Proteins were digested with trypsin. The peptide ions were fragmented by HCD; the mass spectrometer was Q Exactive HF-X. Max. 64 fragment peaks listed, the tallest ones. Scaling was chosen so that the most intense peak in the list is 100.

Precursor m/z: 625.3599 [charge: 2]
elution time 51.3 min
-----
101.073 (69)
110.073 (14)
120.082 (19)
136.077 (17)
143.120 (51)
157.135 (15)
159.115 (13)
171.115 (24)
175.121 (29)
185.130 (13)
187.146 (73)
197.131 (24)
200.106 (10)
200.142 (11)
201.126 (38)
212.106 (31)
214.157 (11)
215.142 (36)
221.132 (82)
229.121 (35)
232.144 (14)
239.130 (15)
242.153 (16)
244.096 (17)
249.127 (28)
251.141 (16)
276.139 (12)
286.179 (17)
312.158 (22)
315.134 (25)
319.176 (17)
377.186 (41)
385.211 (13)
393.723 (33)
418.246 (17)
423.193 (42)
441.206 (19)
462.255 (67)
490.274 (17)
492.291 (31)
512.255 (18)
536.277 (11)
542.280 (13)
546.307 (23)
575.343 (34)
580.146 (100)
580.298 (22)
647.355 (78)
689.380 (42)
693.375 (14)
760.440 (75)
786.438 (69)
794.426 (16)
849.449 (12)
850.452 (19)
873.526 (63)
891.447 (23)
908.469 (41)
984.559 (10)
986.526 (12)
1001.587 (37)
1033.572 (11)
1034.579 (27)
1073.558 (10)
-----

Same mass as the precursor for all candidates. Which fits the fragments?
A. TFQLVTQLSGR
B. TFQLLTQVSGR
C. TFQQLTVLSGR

B, TFQLLTQVSGR. Matched b and y ions by option: 9 for A, 12 for B and 7 for C.

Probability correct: 99%
Peak labels: 101.073 imm Q, 120.082 imm F, 175.121 y1, 221.132 a2, 232.144 y2, 249.127 b2, 319.176 y3, 377.186 b3, 418.246 y4, 490.274 b4, 492.291 y9-H2O(2+), 546.307 y5, 647.355 y6, 760.440 y7, 873.526 y8, 984.559 y9-NH3, 1001.587 y9